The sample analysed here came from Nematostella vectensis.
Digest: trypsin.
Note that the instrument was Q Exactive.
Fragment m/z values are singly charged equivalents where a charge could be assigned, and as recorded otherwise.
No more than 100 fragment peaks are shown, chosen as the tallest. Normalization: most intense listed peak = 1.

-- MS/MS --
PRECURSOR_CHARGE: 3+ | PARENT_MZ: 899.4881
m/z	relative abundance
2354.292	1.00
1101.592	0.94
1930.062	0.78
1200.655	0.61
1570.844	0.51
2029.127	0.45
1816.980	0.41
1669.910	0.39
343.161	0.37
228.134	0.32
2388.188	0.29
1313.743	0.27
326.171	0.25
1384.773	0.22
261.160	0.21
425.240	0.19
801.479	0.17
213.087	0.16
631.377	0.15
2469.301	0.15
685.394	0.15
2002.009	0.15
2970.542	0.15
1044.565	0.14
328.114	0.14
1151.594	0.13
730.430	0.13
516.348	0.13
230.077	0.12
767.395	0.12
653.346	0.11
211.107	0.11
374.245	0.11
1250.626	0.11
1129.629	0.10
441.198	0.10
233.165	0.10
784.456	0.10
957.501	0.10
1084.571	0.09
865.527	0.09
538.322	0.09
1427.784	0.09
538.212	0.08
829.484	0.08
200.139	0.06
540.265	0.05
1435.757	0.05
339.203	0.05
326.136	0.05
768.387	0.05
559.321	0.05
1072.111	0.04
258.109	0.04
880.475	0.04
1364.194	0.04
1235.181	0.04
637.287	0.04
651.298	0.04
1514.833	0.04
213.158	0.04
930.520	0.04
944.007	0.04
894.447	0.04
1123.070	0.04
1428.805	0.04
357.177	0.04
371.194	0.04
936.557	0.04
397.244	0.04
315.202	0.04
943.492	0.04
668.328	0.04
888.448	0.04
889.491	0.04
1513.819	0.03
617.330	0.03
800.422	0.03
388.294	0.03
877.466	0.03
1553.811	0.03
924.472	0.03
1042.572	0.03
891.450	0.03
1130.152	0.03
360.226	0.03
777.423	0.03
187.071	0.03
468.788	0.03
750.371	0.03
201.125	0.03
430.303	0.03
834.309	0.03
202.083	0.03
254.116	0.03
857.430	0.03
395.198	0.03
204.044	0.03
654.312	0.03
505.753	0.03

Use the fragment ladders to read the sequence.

Converting the precursor at m/z 899.4881 (3+) to neutral mass gives 2695.442 Da.

y series (read from the C-terminus; start 19.018, water plus a proton):
y? 388.294: +369.276 = a stretch that the mass alone does not identify
y? 516.348: +128.054 = Q
y? 631.377: +115.029 = D
y? 801.479: +170.102 = a mass that would fit A + V, or G + L/I
y? 930.520: +129.041 = E
y? 1044.565: +114.045 = N
y? 1101.592: +57.027 = G
y? 1200.655: +99.063 = V
y? 1313.743: +113.088 = L/I
y? 1384.773: +71.030 = A
y? 1513.819: +129.046 = E
y? 1570.844: +57.025 = G
y? 1669.910: +99.066 = V
y? 1816.980: +147.070 = F
y? 1930.062: +113.082 = L/I
y? 2029.127: +99.065 = V
y? 2354.292: +325.165 = a stretch that the mass alone does not identify
y? 2469.301: +115.009 = D
Mass difference, last y ion to MH+: 227.15 = a mass that would fit A + R, or K + V

b-ion series, N-terminus onward, starting at 1.007 (a proton):
b2 228.134: +227.127 = a mass that would fit A + R, or L/I + N, or Q + V
b3 343.161: +115.027 = D
b? 668.328: +325.167 = a stretch that the mass alone does not identify
b? 767.395: +99.067 = V
b? 880.475: +113.080 = L/I

These steps get as far as (227.127 Da)D(325.167 Da)VLFVGEALVGNE(170.102 Da)DQ(369.276 Da), leaving the gaps open. Mass does not tell L from I, so L stands for either.

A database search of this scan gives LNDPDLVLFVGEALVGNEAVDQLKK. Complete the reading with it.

Gap 227.127 -> LN (227.127)
Gap 325.167 -> PDL (325.164)
Gap 170.102 -> AV (170.106)
Gap 369.276 -> LKK (369.274)
The peptide's calculated mass is 2695.443 Da.

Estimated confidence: confident, 99%
Fragment matches:
388.294  y3
516.348  y4
631.377  y5
801.479  y7
930.520  y8
1044.565  y9
1101.592  y10
1200.655  y11
1313.743  y12
1384.773  y13
1513.819  y14
1570.844  y15
1669.910  y16
1816.980  y17
1930.062  y18
2029.127  y19
2354.292  y22
2469.301  y23
228.134  b2
343.161  b3
668.328  b6
767.395  b7
880.475  b8
784.456  y7-17
1084.571  y10-17
1553.811  y15-17
211.107  b2-17
326.136  b3-17
538.212  b5-17
651.298  b6-17
750.371  b7-17
200.139  a2
187.071  int GE
202.083  int ND-28
213.087  int DP
213.158  int LV
230.077  int ND
233.165  int LF-28
258.109  int GEA
261.160  int LF
326.171  int PDL
328.114  int DPD
357.177  int DQL
360.226  int VLF
371.194  int GEAL
425.240  int PDLV
441.198  int DPDL
538.322  int PDLVL
685.394  int PDLVLF
1514.833  y14+i